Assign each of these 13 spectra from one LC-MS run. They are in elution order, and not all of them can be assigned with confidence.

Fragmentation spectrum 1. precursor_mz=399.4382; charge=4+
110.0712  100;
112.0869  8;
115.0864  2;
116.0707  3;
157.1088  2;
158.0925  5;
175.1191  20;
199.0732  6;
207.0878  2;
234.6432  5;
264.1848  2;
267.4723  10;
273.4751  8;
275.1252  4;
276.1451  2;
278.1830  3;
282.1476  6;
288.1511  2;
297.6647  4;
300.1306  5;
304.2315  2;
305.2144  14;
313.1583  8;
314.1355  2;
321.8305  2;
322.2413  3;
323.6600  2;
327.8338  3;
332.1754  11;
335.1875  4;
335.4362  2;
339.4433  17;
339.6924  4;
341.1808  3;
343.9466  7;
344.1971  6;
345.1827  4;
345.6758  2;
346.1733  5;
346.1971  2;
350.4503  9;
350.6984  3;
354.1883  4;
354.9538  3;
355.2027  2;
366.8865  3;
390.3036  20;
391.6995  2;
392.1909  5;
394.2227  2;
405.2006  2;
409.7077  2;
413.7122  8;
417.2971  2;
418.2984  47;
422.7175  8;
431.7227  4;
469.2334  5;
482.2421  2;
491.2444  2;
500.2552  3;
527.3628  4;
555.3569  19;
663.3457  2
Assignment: no peptide assigned

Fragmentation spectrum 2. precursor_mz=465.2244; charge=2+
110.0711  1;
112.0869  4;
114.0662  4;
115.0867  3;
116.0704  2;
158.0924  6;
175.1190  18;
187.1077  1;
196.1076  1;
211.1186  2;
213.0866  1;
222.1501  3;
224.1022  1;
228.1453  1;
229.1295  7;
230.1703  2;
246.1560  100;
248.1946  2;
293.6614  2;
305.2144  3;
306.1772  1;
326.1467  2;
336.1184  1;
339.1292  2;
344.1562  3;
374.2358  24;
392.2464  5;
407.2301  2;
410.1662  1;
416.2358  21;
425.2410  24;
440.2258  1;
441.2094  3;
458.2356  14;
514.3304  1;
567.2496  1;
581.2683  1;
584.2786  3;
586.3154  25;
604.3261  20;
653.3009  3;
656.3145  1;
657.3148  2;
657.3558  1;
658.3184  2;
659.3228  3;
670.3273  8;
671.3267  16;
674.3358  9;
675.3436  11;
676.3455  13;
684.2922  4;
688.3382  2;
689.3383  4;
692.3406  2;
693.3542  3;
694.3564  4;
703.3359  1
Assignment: unassigned

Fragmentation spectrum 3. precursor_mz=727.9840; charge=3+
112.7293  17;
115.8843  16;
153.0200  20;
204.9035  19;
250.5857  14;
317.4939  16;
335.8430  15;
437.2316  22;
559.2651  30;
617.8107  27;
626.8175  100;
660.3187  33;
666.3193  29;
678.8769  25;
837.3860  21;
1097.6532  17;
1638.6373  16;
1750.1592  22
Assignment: no reliable match

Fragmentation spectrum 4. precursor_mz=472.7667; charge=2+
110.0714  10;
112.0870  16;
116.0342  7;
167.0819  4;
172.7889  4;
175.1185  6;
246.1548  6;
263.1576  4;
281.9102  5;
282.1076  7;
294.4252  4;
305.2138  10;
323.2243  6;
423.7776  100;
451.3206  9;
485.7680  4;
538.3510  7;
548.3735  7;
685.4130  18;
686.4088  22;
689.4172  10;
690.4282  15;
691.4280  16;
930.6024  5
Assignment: no confident match

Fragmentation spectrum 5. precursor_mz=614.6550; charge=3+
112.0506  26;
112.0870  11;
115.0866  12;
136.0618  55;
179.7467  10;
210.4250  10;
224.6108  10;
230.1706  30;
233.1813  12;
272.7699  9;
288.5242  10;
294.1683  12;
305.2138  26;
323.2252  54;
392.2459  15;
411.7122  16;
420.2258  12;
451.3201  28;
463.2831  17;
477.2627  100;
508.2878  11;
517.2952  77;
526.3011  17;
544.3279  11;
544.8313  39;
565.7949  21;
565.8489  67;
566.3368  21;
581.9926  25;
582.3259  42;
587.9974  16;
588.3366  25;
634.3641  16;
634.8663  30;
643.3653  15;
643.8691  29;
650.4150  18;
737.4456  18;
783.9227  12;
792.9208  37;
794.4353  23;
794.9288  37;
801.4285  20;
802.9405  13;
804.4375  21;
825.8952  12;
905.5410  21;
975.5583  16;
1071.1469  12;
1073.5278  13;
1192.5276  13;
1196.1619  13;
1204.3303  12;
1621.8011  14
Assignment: (tmtpro)-GDHRS(ph)PASAQK(tmtpro) [75%]
Ion assignments: b2 = 477.2627, prec-H3PO4^3 13C = 582.3259, y1 = 451.3201, intact tag = 305.2138, prec-H3PO4^3 = 581.9926, y6 = 905.5410, y3 = 650.4150, y4 = 737.4456, y9-H3PO4^2 = 634.3641, b5-H3PO4^2 = 420.2258, imm R-NH3 = 112.0870

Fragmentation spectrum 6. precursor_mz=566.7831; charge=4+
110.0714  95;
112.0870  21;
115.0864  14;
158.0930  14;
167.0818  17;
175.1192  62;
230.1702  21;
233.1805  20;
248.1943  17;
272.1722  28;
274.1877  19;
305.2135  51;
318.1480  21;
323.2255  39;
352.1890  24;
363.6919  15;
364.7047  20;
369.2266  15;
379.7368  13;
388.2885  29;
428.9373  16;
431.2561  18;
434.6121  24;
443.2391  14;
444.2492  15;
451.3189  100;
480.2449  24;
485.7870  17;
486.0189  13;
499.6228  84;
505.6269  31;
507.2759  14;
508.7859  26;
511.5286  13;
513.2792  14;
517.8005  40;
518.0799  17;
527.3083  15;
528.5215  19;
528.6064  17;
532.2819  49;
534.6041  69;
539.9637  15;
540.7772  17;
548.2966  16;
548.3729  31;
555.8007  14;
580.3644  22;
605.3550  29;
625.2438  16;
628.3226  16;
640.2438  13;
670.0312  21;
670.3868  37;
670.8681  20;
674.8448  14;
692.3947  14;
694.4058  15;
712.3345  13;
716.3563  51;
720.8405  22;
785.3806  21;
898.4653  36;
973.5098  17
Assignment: no peptide assigned

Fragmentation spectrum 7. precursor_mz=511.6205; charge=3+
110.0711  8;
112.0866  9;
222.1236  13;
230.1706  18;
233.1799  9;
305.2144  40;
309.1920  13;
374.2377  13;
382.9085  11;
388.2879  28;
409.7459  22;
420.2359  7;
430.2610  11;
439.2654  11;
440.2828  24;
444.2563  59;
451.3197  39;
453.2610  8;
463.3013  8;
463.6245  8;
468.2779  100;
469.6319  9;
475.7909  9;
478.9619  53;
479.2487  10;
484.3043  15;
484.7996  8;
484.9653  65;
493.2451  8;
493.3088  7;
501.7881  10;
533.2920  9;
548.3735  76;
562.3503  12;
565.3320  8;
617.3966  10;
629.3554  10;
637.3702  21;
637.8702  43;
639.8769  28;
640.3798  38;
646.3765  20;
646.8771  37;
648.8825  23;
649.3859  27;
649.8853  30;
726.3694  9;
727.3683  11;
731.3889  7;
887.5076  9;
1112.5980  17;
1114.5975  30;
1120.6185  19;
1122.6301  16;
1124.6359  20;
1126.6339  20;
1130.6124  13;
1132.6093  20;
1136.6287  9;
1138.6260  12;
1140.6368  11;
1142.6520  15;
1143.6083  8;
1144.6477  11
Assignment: (tmtpro)-YDVTDSPK(tmtpro) [35%]
Ion assignments: b1 = 468.2779, y2 = 548.3735, intact tag = 305.2144, y1 = 451.3197, a1 = 440.2828, y3-H2O = 617.3966, y7^2 = 533.2920

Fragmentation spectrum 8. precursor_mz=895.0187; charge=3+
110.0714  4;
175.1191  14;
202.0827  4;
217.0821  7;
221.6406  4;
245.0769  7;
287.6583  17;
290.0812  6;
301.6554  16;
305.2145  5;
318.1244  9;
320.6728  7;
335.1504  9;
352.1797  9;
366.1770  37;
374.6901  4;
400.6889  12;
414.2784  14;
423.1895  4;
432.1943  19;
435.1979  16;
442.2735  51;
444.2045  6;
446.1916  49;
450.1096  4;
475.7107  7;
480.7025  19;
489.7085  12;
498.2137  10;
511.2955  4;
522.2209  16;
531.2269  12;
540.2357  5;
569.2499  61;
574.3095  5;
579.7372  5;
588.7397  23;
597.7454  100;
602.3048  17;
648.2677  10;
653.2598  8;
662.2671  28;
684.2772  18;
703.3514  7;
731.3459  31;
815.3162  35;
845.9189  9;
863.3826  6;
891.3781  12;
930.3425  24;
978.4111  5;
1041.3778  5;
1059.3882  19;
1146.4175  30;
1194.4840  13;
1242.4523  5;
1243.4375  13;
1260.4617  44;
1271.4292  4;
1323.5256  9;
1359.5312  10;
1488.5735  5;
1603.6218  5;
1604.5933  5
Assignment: unknown

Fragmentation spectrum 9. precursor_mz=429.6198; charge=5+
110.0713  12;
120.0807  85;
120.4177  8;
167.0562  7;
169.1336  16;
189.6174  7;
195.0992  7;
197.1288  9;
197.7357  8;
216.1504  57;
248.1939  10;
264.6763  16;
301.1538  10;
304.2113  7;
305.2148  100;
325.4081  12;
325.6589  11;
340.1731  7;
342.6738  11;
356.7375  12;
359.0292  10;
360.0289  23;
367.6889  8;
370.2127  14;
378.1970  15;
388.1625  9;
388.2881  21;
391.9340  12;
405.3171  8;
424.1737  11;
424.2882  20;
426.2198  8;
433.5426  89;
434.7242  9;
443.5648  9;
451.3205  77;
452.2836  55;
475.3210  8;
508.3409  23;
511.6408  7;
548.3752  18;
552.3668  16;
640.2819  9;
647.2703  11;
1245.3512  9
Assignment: no peptide assigned

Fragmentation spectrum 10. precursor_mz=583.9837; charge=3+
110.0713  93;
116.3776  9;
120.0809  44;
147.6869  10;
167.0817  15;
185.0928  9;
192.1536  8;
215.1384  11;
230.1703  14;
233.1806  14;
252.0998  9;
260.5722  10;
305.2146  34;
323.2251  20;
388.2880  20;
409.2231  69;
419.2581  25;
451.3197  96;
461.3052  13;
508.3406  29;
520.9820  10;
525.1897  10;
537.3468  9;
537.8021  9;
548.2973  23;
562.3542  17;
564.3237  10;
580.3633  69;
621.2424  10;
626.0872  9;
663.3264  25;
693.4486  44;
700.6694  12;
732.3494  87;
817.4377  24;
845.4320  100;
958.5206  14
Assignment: no peptide assigned

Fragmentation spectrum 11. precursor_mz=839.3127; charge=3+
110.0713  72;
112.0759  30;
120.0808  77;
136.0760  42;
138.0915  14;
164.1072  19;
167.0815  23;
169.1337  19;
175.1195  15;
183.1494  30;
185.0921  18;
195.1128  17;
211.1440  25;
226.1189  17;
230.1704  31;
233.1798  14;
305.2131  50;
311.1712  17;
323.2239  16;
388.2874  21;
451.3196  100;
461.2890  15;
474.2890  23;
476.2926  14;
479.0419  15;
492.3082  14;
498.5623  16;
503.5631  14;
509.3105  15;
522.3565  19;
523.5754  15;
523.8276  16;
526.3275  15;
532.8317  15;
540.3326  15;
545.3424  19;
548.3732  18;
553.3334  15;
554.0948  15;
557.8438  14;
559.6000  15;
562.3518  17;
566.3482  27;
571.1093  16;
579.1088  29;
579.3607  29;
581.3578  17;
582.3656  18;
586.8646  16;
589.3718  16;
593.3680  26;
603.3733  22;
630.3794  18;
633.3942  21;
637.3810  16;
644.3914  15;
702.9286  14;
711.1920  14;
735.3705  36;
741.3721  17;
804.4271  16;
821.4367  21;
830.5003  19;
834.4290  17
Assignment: unidentified

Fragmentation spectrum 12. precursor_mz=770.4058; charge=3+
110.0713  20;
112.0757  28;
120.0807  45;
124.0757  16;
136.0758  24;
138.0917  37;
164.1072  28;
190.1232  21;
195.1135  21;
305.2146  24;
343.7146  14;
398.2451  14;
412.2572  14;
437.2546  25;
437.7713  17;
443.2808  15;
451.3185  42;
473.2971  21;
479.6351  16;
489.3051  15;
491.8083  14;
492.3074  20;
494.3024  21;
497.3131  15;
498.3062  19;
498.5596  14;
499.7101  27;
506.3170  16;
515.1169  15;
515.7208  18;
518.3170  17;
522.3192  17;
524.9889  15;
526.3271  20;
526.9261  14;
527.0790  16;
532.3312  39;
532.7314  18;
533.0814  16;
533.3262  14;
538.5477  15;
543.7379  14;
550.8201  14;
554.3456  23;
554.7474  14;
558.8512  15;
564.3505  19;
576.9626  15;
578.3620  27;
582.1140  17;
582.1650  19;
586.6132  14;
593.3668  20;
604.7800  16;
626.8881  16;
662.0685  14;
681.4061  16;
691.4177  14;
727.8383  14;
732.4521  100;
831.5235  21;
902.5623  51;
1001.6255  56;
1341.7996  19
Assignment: no peptide assigned

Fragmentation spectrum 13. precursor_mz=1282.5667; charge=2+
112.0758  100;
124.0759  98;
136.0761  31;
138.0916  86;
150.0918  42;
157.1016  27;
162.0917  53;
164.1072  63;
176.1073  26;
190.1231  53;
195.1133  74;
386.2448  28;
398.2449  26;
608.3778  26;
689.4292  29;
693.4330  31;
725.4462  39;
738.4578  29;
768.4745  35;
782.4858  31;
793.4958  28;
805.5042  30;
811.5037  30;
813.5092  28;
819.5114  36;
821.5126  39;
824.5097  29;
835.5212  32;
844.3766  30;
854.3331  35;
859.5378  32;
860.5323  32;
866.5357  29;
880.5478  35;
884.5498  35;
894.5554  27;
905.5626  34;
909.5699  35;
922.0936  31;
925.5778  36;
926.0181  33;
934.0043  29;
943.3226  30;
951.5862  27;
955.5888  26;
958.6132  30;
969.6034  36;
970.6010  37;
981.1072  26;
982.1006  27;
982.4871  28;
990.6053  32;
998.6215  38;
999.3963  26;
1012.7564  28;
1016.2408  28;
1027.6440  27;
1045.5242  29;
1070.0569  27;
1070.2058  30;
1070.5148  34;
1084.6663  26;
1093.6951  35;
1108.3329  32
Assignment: no reliable match

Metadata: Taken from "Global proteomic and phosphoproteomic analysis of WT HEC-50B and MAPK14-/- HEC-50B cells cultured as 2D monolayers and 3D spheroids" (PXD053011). Species of origin: Homo sapiens. Sample conditions: strain: HEC-50B; material: cells; time: 12 days culture; extract: phosphopeptides (Fe-NTA enrichment); mixed conditions: wild type and MAPK14 knockout, 2D monolayer and 3D spheroid; fraction: 2. The digestion used trypsin. Mass spectrometer: Orbitrap Exploris 480. Fragmentation method: HCD.